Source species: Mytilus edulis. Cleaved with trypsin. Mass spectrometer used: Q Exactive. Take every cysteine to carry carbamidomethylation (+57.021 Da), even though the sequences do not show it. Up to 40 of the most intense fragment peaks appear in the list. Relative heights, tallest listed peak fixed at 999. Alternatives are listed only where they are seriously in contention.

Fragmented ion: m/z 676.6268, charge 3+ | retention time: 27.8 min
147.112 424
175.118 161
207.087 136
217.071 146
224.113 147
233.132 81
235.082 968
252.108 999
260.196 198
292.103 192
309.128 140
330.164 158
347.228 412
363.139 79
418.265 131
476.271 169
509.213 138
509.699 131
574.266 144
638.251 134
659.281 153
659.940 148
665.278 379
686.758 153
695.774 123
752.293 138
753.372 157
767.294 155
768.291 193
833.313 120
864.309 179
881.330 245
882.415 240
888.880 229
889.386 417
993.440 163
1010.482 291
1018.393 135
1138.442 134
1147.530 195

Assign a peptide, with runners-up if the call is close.
1) NHGAQDEEHQENYESIK | 99%

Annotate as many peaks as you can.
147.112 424 y1
175.118 161 ?
207.087 136 ?
217.071 146 ?
224.113 147 a2
233.132 81 ?
235.082 968 b2-NH3
252.108 999 b2
260.196 198 y2
292.103 192 b3-NH3
309.128 140 b3
330.164 158 internal ESI
347.228 412 y3
363.139 79 b4-NH3
418.265 131 ?
476.271 169 y4
509.213 138 ?
509.699 131 b9²⁺
574.266 144 y9²⁺
638.251 134 b11²⁺
659.281 153 ?
659.940 148 ?
665.278 379 ?
686.758 153 b12-NH3²⁺
695.774 123 ?
752.293 138 b7
753.372 157 y6
767.294 155 ?
768.291 193 b13-NH3²⁺
833.313 120 ?
864.309 179 b8-NH3
881.330 245 b8
882.415 240 y7
888.880 229 y15²⁺
889.386 417 y15²⁺ M+1
993.440 163 y8-NH3
1010.482 291 y8
1018.393 135 b9
1138.442 134 ?
1147.530 195 y9

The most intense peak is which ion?
That's b2 at m/z 252.108, in other words the first 2 residues (NH), charge 1+.

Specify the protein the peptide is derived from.
IRS-type PTB domain-containing protein (MEDL_20994, A0A8S3RFC9), residues 359 to 375.

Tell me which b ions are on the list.
b2, b3, b7, b8, b9 and b11.

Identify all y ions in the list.
y1, y2, y3, y4, y6, y7, y8, y9 and y15.